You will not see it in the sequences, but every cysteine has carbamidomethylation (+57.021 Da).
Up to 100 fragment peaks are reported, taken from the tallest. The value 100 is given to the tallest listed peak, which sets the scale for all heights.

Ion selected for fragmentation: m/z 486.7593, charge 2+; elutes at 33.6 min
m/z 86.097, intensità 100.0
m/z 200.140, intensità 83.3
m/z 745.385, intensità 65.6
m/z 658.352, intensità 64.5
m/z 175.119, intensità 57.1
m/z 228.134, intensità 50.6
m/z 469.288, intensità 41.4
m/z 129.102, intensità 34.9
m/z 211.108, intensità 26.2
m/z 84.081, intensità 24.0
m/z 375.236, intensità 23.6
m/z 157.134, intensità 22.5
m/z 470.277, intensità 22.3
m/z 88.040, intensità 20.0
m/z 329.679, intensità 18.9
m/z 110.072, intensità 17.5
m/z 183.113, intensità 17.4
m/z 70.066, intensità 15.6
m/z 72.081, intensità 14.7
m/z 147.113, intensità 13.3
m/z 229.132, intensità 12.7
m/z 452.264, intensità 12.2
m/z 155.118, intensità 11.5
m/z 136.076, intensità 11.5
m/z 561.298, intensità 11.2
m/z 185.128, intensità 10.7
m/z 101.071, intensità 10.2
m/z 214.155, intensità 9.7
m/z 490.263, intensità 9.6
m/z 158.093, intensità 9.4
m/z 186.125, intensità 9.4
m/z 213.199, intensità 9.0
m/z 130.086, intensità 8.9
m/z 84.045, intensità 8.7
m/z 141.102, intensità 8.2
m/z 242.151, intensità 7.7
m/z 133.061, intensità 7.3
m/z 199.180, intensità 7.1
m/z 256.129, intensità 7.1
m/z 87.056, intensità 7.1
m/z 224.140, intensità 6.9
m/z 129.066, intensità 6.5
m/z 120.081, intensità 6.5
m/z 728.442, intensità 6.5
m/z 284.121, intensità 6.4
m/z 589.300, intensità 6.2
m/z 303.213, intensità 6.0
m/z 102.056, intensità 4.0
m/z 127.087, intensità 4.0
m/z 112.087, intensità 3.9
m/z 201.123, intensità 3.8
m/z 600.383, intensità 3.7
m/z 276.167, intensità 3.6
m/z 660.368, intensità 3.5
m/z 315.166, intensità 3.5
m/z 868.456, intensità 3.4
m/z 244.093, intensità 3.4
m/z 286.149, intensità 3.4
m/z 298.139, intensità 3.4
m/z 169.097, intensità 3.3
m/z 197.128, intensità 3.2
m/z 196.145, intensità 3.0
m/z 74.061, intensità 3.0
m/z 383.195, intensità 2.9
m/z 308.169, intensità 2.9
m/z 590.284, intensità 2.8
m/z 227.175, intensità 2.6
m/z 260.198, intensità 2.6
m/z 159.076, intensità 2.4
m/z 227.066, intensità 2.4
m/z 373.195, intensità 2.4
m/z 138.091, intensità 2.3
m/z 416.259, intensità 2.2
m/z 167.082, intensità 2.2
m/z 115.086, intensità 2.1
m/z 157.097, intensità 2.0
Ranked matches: {"NLSPADVTR": "99%"}
Elemental formula: C40H69N13O15; Calculated monoisotopic mass: 971.5036 Da; Explained intensity: 61%; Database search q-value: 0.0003; Neutral mass: 971.504 Da; Order not fixed by the main ion series: N1-L2
Peaks accounted for:
ion	m/z
immonium L/I	86.097
a(2)+	200.140
y(7)+	745.385
y(6)+	658.352
y(1)+	175.119
b(2)+	228.134
b(2)-NH3+	211.108
y(3)+	375.236
immonium D	88.040
y(6)++	329.679
int LS-H2O	183.113
immonium P	70.066
immonium V	72.081
y(5)+	561.298
y(4)+	490.263
y(1)-NH3+	158.093
int PA-CO	141.102
int SPA	256.129
a(1)+	87.056
immonium R-NH3	112.087
int LS	201.123
y(2)+	276.167
b(3)+	315.166
b(3)-NH3+	298.139
int PA	169.097
immonium T	74.061
int PADV	383.195
y(7)++	373.195

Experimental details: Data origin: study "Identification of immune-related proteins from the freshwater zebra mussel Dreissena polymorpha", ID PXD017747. Organism of origin: Dreissena polymorpha. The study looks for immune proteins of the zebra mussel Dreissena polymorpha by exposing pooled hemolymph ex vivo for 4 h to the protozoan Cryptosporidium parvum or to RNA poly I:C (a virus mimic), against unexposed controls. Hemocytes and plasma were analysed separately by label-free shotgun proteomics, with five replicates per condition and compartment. Digest: trypsin. Recorded on Q Exactive HF.